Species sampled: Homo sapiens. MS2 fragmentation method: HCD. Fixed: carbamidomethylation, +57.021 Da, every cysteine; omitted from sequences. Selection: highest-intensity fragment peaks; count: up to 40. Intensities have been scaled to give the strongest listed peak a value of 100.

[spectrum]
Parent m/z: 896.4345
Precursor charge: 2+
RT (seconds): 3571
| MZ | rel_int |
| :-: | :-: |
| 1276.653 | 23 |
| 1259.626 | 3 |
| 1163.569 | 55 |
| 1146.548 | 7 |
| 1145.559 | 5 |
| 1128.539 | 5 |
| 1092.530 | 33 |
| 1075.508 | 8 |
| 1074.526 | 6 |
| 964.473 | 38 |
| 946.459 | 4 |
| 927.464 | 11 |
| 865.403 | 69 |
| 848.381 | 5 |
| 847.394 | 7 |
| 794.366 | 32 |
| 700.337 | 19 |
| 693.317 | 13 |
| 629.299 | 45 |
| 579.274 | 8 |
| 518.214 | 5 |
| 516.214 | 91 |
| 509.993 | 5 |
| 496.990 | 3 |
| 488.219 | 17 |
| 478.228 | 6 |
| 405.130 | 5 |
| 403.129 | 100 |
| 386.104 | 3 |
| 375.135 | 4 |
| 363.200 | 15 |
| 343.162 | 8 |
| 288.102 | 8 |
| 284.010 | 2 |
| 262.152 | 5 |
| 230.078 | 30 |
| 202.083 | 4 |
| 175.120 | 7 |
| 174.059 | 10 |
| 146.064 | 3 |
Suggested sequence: (+42.01)-MNDLLAQVATNTDTSR - 99%
Molecular formula: C72H122N22O29S
Precursor mass error: +4.2 ppm
Share of listed intensity explained: 97%
Protein match: AP-1 complex subunit gamma-like 2 (AP1G2, O75843)
Position in protein: 268-283
Protein's organism: Homo sapiens
Observed mass: 1790.854 Da
Residues the ladder does not order: none
Peaks accounted for:
146.064 → a1
174.059 → b1
175.120 → y1
202.083 → internal-ND-28
230.078 → internal-ND
262.152 → y2
288.102 → b2
343.162 → internal-NDL
363.200 → y3
375.135 → a3
386.104 → b3-17
403.129 → b3
478.228 → y4
488.219 → a4
516.214 → b4
579.274 → y5
629.299 → b5
693.317 → y6
700.337 → b6
794.366 → y7
847.394 → y8-18
848.381 → y8-17
865.403 → y8
927.464 → b8
946.459 → y9-18
964.473 → y9
1074.526 → y10-18
1075.508 → y10-17
1092.530 → y10
1145.559 → y11-18
1146.548 → y11-17
1163.569 → y11
1259.626 → y12-17
1276.653 → y12